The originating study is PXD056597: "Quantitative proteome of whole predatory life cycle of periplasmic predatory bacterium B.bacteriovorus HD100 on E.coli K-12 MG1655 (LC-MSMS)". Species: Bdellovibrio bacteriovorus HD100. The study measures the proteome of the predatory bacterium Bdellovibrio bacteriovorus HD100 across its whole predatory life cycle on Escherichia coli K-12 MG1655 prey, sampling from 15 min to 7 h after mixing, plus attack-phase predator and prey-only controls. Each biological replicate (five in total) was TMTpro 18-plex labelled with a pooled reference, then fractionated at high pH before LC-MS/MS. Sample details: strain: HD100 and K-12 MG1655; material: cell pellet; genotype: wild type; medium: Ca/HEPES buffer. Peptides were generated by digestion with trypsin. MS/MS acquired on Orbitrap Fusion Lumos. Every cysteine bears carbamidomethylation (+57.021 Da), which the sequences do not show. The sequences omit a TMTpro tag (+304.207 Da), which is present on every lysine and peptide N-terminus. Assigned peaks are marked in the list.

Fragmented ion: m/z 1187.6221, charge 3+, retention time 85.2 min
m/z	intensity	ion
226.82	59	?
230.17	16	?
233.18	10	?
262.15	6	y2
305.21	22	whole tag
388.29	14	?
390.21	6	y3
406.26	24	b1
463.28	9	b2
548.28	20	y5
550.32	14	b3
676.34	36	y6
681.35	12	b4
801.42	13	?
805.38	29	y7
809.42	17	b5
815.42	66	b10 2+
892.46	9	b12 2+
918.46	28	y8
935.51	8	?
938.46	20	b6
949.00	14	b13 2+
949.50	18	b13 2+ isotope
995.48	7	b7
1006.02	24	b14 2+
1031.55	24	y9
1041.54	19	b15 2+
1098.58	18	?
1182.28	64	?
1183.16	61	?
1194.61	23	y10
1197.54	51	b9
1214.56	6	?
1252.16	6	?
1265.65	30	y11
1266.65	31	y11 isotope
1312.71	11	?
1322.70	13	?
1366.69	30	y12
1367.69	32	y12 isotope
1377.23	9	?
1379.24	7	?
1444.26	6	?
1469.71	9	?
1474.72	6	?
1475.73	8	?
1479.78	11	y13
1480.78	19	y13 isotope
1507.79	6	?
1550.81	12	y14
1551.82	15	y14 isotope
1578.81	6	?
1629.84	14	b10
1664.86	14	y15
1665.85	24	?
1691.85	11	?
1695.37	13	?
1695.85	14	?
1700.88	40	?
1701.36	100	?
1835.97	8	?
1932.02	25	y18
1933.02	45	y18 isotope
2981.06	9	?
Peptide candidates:
- TGSMQEGSDKPGLNALTAYLLEQGTQSR: 99%
Molecular formula: C139[13C]14H252N38[15N]4O52S
Monoisotopic mass: 3559.8438 Da
Mass error: +0.2 ppm
Intensity explained: 57%
Backbone bonds with an ion: 23 of 27
Precursor neutral mass: 3559.844 Da